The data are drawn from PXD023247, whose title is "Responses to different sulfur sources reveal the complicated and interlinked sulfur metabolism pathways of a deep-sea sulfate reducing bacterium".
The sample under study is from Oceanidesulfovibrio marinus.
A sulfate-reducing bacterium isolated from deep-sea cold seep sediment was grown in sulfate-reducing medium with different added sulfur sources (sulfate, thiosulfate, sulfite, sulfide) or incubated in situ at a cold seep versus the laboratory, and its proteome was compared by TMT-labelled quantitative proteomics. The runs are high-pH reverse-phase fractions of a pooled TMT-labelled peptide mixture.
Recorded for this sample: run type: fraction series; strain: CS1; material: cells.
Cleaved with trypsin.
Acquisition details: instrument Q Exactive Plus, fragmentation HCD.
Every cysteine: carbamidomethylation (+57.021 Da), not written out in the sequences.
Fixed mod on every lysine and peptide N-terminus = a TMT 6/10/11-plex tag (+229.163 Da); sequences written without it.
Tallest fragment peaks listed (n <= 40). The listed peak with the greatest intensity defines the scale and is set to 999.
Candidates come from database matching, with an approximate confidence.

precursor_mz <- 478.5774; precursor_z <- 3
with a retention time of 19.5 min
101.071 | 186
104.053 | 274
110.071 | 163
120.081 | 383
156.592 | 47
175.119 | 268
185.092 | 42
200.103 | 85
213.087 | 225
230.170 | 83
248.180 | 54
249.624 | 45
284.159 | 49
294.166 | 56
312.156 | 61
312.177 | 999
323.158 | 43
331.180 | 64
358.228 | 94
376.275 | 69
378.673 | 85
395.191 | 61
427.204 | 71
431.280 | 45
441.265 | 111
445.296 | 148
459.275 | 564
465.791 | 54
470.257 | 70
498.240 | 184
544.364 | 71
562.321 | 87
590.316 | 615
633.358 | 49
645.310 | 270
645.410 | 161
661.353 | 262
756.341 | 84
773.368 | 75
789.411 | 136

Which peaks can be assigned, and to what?
101.071 = Q immonium, 104.053 = M immonium, 110.071 = H immonium, 120.081 = F immonium, 156.592 = y2(2+), 175.119 = y1, 200.103 = int AQ, 230.170 = cleaved tag, 249.624 = y4(2+), 294.166 = y2-H2O, 312.177 = y2, 323.158 = y5(2+), 358.228 = b2, 378.673 = y6-NH3(2+), 427.204 = y3, 431.280 = a3, 441.265 = b3-H2O, 459.275 = b3, 498.240 = y4, 562.321 = a4, 590.316 = b4, 633.358 = a5, 645.310 = y5, 661.353 = b5, 756.341 = y6-NH3, 773.368 = y6, 789.411 = b6

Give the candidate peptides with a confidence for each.
GATMAQFADHR
ID confidence: very strong
Runners-up: none

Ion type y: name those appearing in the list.
y1, y2, y3, y4, y5 and y6.

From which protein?
M23 family peptidase (DQK91_06930, A0A6P1ZIT5), residues 318 to 328 (other genes whose proteins hold it: 1).

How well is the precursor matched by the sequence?
The mass error is +1.4 ppm, as the calculated m/z is 478.5768.

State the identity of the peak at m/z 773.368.
Ion: y6. m/z: 773.368. Corresponds to the last 6 residues (QFADHR), charge 1+.